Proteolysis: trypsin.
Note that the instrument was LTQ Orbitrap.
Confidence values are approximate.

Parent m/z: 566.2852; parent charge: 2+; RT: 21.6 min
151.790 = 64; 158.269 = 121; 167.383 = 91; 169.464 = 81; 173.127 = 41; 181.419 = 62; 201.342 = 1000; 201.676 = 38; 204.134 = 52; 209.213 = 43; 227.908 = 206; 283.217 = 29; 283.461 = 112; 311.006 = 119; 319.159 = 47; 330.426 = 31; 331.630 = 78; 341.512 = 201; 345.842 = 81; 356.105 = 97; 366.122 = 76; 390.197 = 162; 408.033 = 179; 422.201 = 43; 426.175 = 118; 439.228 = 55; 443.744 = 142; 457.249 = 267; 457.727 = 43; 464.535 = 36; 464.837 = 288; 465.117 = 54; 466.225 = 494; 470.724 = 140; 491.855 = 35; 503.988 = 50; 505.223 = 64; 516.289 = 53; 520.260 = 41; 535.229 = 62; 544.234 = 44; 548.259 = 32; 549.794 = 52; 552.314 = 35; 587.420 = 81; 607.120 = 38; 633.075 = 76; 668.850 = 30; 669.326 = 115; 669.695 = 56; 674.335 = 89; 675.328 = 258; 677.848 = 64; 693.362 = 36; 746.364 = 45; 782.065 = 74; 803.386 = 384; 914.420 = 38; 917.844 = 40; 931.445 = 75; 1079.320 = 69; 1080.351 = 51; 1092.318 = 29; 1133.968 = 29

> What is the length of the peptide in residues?
It contains 12 residues.

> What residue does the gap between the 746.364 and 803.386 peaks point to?
A residue mass of 57.021, that of glycine (G), matches the observed gap of 57.022.

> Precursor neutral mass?
1130.556 Da [(m/z − 1.00728) × 2].

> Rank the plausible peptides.
SLQGALGDAN(+0.98)GK (prob. 0.99)

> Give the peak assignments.
ion	m/z
a2	173.127
y2	204.134
y3	319.159
y4	390.197
b5-H2O	439.228
y10++	466.225
y5	505.223
y6-H2O	544.234
b6-H2O	552.314
y7	675.328
y8	746.364
y9	803.386
y10-NH3	914.420
y10	931.445

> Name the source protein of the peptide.
Apolipophorin-III (692632, A0A8R2R2W4), residues 166 to 177.